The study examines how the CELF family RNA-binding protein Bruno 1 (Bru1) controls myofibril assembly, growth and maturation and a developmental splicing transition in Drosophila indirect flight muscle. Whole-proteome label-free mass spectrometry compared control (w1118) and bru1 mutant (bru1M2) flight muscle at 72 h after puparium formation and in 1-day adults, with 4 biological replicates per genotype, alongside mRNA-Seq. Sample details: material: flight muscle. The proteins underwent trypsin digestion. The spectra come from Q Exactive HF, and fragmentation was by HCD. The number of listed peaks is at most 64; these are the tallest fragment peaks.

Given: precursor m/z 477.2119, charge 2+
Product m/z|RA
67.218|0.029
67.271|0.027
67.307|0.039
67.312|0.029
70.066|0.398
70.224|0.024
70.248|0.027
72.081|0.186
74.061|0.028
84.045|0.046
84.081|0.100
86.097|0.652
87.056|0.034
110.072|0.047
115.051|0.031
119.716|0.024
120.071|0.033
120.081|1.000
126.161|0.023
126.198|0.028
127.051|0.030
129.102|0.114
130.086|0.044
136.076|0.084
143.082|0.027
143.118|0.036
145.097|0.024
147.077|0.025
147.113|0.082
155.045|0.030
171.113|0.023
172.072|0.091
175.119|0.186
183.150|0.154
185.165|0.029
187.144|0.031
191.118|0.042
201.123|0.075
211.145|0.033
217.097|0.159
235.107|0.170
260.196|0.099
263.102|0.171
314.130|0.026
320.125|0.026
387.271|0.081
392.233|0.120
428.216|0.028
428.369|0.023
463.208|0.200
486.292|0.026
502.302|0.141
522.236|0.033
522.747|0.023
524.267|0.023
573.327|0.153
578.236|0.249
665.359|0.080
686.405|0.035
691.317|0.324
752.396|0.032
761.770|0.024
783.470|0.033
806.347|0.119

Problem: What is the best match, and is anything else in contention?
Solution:
  FDLDC(+57.02)QR, probability 0.98

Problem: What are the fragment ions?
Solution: F immonium = 120.081 | L/I immonium = 86.097 | y5 = 691.317 | y4 = 578.236 | y3 = 463.208 | y1 = 175.119 | b2 = 263.102 | a2 = 235.107 | y6 = 806.347 | Q-NH3 immonium = 84.045

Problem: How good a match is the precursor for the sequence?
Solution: Error +2.1 ppm vs. calculated m/z 477.2109.

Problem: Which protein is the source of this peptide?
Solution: small monomeric GTPase (Rap2l, O96692), residues 118 to 124.